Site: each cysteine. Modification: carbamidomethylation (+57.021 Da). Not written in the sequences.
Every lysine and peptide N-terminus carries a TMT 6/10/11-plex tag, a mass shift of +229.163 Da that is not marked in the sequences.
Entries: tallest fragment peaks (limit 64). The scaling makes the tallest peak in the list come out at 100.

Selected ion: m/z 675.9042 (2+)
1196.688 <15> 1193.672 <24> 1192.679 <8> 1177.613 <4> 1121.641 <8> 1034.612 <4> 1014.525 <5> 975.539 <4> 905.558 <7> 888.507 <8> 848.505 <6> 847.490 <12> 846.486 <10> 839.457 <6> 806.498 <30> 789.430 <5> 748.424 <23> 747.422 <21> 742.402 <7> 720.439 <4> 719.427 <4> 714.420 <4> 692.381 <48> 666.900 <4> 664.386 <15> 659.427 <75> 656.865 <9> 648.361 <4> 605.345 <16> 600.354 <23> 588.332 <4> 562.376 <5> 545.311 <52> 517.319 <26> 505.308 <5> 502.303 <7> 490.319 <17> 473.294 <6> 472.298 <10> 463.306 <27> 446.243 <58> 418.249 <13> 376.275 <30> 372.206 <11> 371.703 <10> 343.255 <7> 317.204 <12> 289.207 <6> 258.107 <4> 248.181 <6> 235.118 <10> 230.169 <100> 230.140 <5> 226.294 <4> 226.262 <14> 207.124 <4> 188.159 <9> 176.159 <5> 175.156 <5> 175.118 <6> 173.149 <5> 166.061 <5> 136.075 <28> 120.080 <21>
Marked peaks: 376.275 is y1 +K, 463.306 is y2 +S, 562.376 is y3 +V, 659.427 is y4 +P, 806.498 is y5 +F, 905.558 is y6 +V, 1034.612 is y7 +E, 317.204 is b1 +S, 446.243 is b2 +E, 545.311 is b3 +V, 692.381 is b4 +F, 789.430 is b5 +P, 888.507 is b6 +V, 975.539 is b7 +S, 289.207 is a1, 418.249 is a2, 517.319 is a3, 664.386 is a4, 666.900 is precursor-18^2, 120.080 is imm(F), 230.169 is tag ion
Best candidate: SEVFPVSK
Confidence: 99%
PTMs: only the fixed ones; Monoisotopic mass: 1349.7960 Da; Share of listed intensity explained: 58%; From protein: Telomere-associated protein RIF1 (RIF1, Q5UIP0); Location: 540-547; Species: Homo sapiens; Measured neutral mass: 1349.794 Da

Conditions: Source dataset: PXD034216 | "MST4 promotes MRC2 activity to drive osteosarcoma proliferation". Sampled organism(s): Homo sapiens. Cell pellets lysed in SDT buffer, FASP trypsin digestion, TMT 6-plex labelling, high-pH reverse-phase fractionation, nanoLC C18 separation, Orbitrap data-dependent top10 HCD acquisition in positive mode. Recorded for this sample: strain: SaOS-2; material: osteosarcoma cells; tmt mix: MST4 overexpression and empty vector control, three replicates each. The digestion used trypsin. Acquisition details: instrument Orbitrap Fusion, fragmentation HCD.